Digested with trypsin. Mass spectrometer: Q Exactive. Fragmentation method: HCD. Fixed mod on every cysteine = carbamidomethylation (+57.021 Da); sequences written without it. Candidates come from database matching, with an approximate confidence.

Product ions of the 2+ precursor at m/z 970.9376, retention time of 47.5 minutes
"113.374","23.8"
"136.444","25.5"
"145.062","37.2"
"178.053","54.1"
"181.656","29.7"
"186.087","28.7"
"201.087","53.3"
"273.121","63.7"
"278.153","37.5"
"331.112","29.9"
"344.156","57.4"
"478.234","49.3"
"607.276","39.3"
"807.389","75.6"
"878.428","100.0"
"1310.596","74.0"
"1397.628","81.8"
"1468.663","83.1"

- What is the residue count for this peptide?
  Peptide length = 19 residues.

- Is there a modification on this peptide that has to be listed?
  No, none to report.

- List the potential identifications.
  AESGQASGNNFASLEEAMK
Probability correct: 0.99

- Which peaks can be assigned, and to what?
  m/z 145.062: int. SG
m/z 186.087: int. GQ
m/z 201.087: b2
m/z 273.121: int. SGQ
m/z 278.153: y2
m/z 344.156: int. SGQA
m/z 478.234: y4
m/z 607.276: y5
m/z 807.389: y7
m/z 878.428: y8
m/z 1310.596: y12
m/z 1397.628: y13
m/z 1468.663: y14

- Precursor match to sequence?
  The m/z should be 970.9364 in theory, so the error is +1.3 ppm.